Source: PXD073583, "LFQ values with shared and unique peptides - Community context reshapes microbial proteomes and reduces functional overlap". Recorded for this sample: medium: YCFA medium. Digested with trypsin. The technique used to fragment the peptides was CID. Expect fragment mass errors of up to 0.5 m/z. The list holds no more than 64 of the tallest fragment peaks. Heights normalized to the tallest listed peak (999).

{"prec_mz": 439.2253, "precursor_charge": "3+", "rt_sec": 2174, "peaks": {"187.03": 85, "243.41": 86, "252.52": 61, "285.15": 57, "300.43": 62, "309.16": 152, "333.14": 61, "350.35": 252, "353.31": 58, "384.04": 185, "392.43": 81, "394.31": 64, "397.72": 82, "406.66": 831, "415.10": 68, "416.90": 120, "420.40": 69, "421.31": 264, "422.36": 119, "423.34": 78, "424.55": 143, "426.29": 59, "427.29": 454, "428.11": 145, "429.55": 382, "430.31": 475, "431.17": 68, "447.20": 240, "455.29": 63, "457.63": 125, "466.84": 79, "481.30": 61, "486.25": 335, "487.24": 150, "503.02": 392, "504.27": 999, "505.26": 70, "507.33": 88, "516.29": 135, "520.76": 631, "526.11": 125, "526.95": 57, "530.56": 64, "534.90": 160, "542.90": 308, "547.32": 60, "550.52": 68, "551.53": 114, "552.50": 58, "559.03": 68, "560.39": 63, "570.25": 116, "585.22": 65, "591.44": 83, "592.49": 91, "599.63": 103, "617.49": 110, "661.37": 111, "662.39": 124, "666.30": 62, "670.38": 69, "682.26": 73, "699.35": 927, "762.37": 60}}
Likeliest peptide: VNAVADELGNTGR (99%)
PTMs: none | Chemical formula: C53H90N18O21 | Calculated mass: 1314.6528 Da | Share of listed intensity explained: 42% | Bond coverage: 9 of 12 | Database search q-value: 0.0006 | Protein match: Phosphoglucosamine mutase (glmM, A0A1M6FJV8) | Location: 407-419
Ion assignments:
| m/z | ion |
|---|---|
| 285.15 | b3 |
| 309.16 | y6 2+ |
| 333.14 | y3 |
| 350.35 | b7 2+ |
| 384.04 | b4 |
| 397.72 | b8-H2O 2+ |
| 406.66 | b8 2+ |
| 447.20 | y4 |
| 455.29 | b5 |
| 466.84 | y9 2+ |
| 504.27 | y5 |
| 505.26 | y5 M+1 |
| 516.29 | y10 2+ |
| 542.90 | b11 2+ |
| 570.25 | b6 |
| 617.49 | y6 |
| 699.35 | b7 |